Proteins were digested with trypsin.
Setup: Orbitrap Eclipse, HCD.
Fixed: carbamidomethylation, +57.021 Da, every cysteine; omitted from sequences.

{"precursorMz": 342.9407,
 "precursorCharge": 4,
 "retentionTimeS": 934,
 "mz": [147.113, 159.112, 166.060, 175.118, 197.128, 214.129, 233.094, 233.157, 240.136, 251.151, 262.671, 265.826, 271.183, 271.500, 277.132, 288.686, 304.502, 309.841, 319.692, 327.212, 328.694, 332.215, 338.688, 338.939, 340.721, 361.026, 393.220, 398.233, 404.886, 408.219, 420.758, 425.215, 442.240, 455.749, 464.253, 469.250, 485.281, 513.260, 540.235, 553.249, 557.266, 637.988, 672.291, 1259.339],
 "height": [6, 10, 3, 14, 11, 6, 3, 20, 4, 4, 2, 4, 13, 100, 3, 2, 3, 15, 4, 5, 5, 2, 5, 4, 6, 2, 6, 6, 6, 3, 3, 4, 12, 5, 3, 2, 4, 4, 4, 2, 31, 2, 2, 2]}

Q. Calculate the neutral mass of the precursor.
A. The value is 1367.734 Da, the product of (m/z − 1.00728) and 4.

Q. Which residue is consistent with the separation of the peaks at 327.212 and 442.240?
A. The match is aspartate (D): gap 115.028, residue mass 115.027.

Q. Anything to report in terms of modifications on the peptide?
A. No, none to report.

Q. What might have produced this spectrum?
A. RGLDDDRPLRR (high)

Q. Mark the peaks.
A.
175.118 → y1
214.129 → b2
233.157 → y5+++
262.671 → y4-NH3++
271.183 → y4++
271.500 → y6+++
309.841 → y7+++
327.212 → b3
338.688 → parent-NH3++++
338.939 → parent-NH3++++ iso1
340.721 → y5-NH3++
398.233 → y6-NH3++
404.886 → y10+++
425.215 → b4-NH3
442.240 → b4
455.749 → y7-NH3++
464.253 → y7++
513.260 → y8-NH3++
540.235 → b5-NH3
557.266 → b5
672.291 → b6

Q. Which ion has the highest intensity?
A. Peak m/z 271.500 -> y6+++: the last 6 residues (DRPLRR), charge 3+.

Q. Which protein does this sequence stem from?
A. Eukaryotic translation initiation factor 3 subunit A (EIF3A, A0A061IEX0), residues 1045 to 1055.

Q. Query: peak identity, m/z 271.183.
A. The ion y4++ gives the peak at m/z 271.183; it corresponds to the last 4 residues (PLRR), charge 2+.

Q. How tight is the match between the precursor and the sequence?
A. -3.3 ppm, based on a calculated m/z of 342.9418.